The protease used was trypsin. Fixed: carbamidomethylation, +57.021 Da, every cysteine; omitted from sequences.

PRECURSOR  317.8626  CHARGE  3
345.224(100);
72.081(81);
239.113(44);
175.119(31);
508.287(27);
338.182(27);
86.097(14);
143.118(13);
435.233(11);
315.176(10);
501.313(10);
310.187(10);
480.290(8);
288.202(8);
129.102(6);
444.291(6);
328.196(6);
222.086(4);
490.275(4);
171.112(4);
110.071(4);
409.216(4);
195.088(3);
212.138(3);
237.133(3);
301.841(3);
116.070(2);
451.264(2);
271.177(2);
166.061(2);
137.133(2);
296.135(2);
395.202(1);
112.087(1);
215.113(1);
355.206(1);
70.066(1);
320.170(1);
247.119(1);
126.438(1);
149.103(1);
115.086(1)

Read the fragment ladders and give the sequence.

The precursor has m/z 317.8626 and charge 3+, which gives a neutral mass of 950.566 Da.

y series, read from the C-terminus, beginning at water plus a proton (19.018):
y1 175.119: +156.101 = R
y2 288.202: +113.083 = L/I
y3 345.224: +57.022 = G
y4 444.291: +99.067 = V
y5 501.313: +57.022 = G
Interval from the last y ion to the full peptide (MH+): 450.26 = a gap of unknown composition

b ions, from the N-terminus, starting at a proton (1.007):
b2 239.113: +238.106 = maybe H + T; order not shown
b3 338.182: +99.069 = V
b4 451.264: +113.082 = L/I
b5 508.287: +57.023 = G

These steps get as far as [gap 238.106]VLGVGLR, leaving the gaps open. L is written for L/I.

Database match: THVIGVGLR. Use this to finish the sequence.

238.106 Da is TH, whose residues add up to 238.107.
Total: 950.566 Da calculated, 950.566 Da from the precursor.

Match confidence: almost certain, 99%
Fragment matches: {"72.08": "imm(V)", "86.10": "imm(L/I)", "110.07": "imm(H)", "112.09": "imm(R-NH3)", "143.12": "internal IG-CO", "171.11": "internal IG", "175.12": "y(1)", "237.13": "internal HV", "239.11": "b(2)", "271.18": "y(2)-NH3", "288.20": "y(2)", "310.19": "a(3)", "320.17": "b(3)-H2O", "328.20": "y(3)-NH3", "338.18": "b(3)", "345.22": "y(3)", "444.29": "y(4)", "451.26": "b(4)", "480.29": "a(5)", "490.28": "b(5)-H2O", "501.31": "y(5)", "508.29": "b(5)"}